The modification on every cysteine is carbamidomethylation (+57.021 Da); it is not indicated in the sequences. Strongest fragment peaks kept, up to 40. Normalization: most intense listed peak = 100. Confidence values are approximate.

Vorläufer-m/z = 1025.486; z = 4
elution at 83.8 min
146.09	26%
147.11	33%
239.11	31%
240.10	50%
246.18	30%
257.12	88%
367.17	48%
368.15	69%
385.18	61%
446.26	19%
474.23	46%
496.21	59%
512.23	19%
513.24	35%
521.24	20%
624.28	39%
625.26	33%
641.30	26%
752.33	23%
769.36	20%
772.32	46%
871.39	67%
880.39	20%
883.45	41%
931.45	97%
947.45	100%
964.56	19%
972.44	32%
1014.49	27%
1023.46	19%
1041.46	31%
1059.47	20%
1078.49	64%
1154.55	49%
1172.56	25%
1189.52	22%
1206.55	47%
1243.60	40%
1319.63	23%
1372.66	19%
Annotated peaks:
| m/z | ion |
|---|---|
| 147.11 | y1 |
| 246.18 | y2 |
| 446.26 | y4 |
| 947.45 | y8 |
| 474.23 | y8^2 |
| 1078.49 | y9 |
| 1206.55 | y10 |
| 1319.63 | y11 |
| 367.17 | b3 |
| 496.21 | b4 |
| 625.26 | b5 |
| 772.32 | b6 |
| 871.39 | b7 |
| 972.44 | b8 |
| 1059.47 | b9 |
| 1172.56 | b10 |
| 1243.60 | b11 |
| 883.45 | y8-CH4SO |
| 1014.49 | y9-CH4SO |
| 1189.52 | y10-NH3 |
| 240.10 | b4-NH3^2 |
| 1041.46 | b9-H2O |
| 521.24 | b9-H2O^2 |
| 1154.55 | b10-H2O |
| 257.12 | internal QQ |
| 385.18 | internal QQQ |
| 513.24 | internal QQQQ |
Suggested sequence: TQHEEFVTSLAQQQQQQQQQQQQLQMPQM[Oxidation]EAEVK
Confidence: fairly high, 85%
Formula: C170H272N52O62S2 | Theoretical neutral mass: 4097.9171 Da | Intensity explained: 73% | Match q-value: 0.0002 | Protein match: Calcium homeostasis endoplasmic reticulum protein (CHERP, Q8IWX8) | Position in protein: 319-352 | Order not fixed by the main ion series: T1-H3, P27-E30, A31-E32

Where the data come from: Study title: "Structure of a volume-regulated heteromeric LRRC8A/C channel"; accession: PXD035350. Species listed for the study: Homo sapiens and Mus musculus. The proteins were cleaved with trypsin. Spectra from Orbitrap Exploris 480.